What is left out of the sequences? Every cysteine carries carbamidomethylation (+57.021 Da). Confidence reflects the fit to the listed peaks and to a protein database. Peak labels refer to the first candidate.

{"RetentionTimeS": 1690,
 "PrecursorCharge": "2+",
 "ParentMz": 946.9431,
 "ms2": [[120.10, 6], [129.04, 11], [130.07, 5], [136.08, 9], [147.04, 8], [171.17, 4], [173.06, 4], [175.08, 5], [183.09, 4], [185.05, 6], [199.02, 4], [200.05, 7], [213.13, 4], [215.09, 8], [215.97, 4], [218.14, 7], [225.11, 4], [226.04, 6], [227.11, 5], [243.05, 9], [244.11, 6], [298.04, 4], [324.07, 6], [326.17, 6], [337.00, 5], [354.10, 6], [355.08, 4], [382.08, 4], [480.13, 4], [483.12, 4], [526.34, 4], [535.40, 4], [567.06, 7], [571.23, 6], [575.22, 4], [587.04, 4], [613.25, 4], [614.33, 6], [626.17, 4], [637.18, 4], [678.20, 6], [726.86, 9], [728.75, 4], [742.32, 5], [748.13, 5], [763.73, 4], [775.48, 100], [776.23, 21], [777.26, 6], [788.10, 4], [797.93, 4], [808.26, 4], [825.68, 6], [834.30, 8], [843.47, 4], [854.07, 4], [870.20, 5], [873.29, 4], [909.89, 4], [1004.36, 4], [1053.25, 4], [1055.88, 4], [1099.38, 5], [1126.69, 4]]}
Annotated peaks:
147.04 y(1) +K
218.14 y(2) +A
480.13 y(4) +MM
567.06 y(5) +S
870.20 y(8) +MTA
726.86 y(14)++
775.48 y(15)++ +P
243.05 b(2) +EL
129.04 y(1)-H2O
200.05 y(2)-H2O
225.11 b(2)-H2O
326.17 b(3)-H2O
215.09 a(2)
Peptide call: ELTPPEGADLMTASMMAK, 0.99
Modifications: none
Elemental formula: C79H133N19O28S3
Calculated monoisotopic mass: 1891.8730 Da
Share of listed intensity explained: 41%
Cleavages seen: 8 of 17
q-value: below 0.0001
Order not fixed by the main ion series: E1-L2, P5-L10, M11-A13

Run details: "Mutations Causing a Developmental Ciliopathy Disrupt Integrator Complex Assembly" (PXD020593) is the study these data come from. Species listed for the study: Drosophila melanogaster and Homo sapiens. The sample: strain: S2. Proteolysis: trypsin. Measurements were performed with Orbitrap Fusion as the instrument. Fragment masses are of low resolution, good to about 0.5 m/z.